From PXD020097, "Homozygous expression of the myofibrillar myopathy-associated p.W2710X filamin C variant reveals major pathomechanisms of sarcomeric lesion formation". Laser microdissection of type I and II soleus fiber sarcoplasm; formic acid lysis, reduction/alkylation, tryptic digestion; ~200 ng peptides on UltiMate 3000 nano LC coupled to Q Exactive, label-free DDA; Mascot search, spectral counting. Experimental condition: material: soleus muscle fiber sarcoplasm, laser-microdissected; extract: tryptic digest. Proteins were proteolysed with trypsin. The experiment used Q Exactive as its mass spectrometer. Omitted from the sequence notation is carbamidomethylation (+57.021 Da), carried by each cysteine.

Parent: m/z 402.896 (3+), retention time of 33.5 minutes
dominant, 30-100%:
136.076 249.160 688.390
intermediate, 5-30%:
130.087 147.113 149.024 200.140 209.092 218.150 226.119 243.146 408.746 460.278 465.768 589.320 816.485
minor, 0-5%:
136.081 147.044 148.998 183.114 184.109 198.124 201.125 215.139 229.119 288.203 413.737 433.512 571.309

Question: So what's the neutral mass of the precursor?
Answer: Neutral mass = 3 × (m/z − 1.00728) = 1205.666 Da.

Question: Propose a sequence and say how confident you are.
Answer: YLNKVELEAK - 99%

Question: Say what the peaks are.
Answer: 130.087 y1-NH3; 136.076 imm(Y); 147.113 y1; 200.140 y2-H2O; 201.125 y2-NH3; 218.150 y2; 229.119 int. VE; 243.146 int. NK; 249.160 a2; 408.746 y7++; 460.278 y4; 465.768 y8++; 571.309 y5-H2O; 589.320 y5; 688.390 y6; 816.485 y7

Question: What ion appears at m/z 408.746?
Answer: The signal at m/z 408.746 corresponds to y7++, namely the last 7 residues (KVELEAK), charge 2+.